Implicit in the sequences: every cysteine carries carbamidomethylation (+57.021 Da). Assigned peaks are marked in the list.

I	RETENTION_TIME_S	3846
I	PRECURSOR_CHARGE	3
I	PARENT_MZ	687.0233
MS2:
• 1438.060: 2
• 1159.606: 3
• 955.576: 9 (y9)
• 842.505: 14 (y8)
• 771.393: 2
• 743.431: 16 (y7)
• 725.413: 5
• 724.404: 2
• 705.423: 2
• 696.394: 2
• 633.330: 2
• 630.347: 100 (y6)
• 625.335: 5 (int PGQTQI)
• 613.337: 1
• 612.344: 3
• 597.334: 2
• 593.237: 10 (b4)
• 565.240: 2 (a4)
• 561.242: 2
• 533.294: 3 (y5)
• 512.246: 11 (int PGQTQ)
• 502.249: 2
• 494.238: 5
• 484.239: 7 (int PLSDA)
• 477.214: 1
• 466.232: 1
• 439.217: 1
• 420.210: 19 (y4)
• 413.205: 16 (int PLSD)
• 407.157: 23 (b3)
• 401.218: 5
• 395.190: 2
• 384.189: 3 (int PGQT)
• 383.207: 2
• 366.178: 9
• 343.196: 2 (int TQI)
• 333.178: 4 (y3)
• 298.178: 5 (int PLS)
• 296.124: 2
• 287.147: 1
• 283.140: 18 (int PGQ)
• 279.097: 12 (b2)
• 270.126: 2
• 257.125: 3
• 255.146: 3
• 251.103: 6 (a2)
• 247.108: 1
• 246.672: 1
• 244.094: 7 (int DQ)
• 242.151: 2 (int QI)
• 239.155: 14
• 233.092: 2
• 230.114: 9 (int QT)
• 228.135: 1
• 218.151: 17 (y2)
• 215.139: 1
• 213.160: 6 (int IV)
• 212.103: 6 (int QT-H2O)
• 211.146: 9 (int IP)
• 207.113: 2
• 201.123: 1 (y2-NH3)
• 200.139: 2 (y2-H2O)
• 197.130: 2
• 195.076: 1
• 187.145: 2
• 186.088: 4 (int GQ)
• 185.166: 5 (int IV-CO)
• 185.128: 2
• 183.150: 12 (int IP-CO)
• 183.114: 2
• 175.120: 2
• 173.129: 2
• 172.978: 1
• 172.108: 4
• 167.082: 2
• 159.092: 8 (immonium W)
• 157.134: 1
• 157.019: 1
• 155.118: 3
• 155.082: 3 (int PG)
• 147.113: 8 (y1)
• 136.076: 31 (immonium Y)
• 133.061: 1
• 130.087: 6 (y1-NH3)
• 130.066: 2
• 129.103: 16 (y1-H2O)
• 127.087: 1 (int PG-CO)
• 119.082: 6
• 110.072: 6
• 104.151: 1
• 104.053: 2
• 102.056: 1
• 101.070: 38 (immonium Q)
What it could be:
- YDQWPGQTQIVIPLSDAK (prob. 0.99)
Modified residues: none
Matched intensity: 78%
Bonds covered: 12 of 17
Residues whose order the peaks leave open: Y1-D2, P5-Q9

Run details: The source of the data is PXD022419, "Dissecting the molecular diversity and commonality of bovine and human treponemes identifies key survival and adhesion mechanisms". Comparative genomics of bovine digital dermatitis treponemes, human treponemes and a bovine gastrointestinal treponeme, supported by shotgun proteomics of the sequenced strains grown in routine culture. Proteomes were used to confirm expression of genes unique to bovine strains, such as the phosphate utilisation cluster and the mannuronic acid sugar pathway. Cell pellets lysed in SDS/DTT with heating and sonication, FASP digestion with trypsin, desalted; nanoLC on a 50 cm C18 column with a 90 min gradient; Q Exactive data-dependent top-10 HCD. Experimental condition: material: cell pellet. Protease: trypsin. Recorded on Q Exactive.